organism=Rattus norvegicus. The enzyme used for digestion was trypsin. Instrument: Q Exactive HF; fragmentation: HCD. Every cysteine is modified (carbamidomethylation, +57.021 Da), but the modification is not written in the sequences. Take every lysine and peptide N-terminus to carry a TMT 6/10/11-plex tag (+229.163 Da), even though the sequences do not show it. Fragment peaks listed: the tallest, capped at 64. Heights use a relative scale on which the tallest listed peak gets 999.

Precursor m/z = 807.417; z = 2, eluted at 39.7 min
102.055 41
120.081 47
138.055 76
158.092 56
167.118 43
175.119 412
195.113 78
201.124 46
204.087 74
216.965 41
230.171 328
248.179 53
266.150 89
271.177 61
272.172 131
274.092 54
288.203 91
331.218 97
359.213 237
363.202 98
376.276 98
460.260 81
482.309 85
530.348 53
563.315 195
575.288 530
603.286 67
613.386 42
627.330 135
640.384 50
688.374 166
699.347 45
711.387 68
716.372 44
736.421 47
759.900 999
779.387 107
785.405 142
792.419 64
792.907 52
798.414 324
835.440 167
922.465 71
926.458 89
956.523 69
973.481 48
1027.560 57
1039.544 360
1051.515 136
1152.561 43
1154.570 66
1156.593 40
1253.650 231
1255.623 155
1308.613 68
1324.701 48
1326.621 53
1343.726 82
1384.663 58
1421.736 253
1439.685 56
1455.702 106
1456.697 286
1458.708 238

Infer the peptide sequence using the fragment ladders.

The precursor at m/z 807.417, charge 2+, has a neutral mass of 1612.819 Da.

y ions read from the C-terminal end; the starting point is water plus a proton (19.018):
y1 175.119: +156.101 = R
y2 288.203: +113.084 = L/I
y ion 563.315: +275.112 = a gap that fits F + Q, or M(+15.99) + Q (order open)
y ion 779.387: +216.072 = a gap that fits D + T, or E + S (order open)
y ion 926.458: +147.071 = F
y ion 1039.544: +113.086 = L/I
y ion 1154.570: +115.026 = D
y ion 1255.623: +101.053 = T
What remains between the final y ion and the whole peptide (MH+)? 358.20 = E with the terminal +229.16

b-ion series, N-terminus onward, starting at 1.007 (a proton):
b1 359.213: +358.206 = E with the terminal +229.16
b2 460.260: +101.047 = T
b3 575.288: +115.028 = D
b4 688.374: +113.086 = L/I
b5 835.440: +147.066 = F
b6 922.465: +87.025 = S
b7 1051.515: +129.050 = E
b8 1152.561: +101.046 = T
b10 1326.621: +174.060 = tentatively S + S
End of the b ladder to MH+ - H2O: 269.20 = a gap that fits L/I + R (order open)

What the steps support is ETDLFSET<174.060>LR; they leave the rest open. L stands for leucine or isoleucine, which have the same mass.

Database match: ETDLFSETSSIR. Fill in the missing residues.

The gap of 174.060 is SS, calculated 174.064.
Calculated mass 1612.815 Da; observed 1612.819 Da.

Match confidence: very high, 99%
Peaks accounted for:
mz,ion
575.288,b3
175.119,y1
1039.544,y9
230.171,whole tag
798.414,parent-H2O++
359.213,b1
563.315,y5
835.440,b5
688.374,b4
1255.623,y11
1051.515,b7
779.387,y7
331.218,a1
288.203,y2
926.458,y8
460.260,b2
922.465,b6
1308.613,b10-H2O
1154.570,y10
271.177,y2-NH3
158.092,y1-NH3
1326.621,b10
120.081,imm. F
201.124,internal SI
1152.561,b8
102.055,imm. E